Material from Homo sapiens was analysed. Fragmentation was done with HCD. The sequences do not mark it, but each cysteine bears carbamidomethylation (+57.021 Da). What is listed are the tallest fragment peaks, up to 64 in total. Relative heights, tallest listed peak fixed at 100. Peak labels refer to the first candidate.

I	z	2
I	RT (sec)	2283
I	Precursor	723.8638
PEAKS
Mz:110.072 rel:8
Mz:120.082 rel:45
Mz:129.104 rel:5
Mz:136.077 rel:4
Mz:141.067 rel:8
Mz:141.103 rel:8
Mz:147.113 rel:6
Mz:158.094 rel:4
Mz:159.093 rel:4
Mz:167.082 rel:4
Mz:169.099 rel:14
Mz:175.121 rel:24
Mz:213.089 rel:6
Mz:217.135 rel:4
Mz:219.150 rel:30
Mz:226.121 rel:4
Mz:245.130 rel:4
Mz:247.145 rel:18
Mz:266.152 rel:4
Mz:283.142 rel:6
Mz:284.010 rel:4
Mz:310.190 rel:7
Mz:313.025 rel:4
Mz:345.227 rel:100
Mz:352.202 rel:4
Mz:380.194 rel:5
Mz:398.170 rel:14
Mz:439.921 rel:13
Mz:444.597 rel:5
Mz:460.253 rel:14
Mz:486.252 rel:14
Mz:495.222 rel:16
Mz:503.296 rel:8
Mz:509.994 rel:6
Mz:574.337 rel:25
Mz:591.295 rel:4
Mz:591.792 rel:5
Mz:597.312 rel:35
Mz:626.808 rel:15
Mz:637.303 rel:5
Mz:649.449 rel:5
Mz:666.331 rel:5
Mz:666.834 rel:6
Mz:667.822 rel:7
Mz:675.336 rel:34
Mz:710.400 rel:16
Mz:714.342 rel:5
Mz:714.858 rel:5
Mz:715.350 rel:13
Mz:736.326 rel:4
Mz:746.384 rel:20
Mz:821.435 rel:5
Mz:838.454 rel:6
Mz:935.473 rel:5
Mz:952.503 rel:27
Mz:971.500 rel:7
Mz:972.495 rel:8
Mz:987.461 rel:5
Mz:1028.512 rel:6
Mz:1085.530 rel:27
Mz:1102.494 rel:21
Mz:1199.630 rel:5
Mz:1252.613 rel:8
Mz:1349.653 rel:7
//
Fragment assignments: y1 175.121 | y3 345.227 | y4 460.253 | y5 597.312 | y6 710.400 | y7 838.454 | y8 952.503 | y10(2+) 591.295 | y11 1252.613 | y11(2+) 626.808 | y12 1349.653 | y12(2+) 675.336 | b3 266.152 | b4 380.194 | b5 495.222 | b9 987.461 | b10 1102.494 | y1-NH3 158.094 | y7-NH3 821.435 | y8-NH3 935.473 | y12-H2O(2+) 666.331 | a4 352.202 | parent-H2O(2+) 714.858 | parent-NH3(2+) 715.350 | internal PA-CO 141.103 | internal PA 169.099 | internal PAN 283.142 | internal PAND 398.170 | immonium H 110.072 | y10(2+)+i 591.792 | y12-H2O(2+)+i 666.834
ID: PPANDNQLHDGLR
Probability: 99%
Mods: none; Molecular formula: C60H95N21O21; Calculated monoisotopic mass: 1445.7011 Da; Error: +8.2 ppm; Protein's organism: Homo sapiens; Observed mass: 1445.713 Da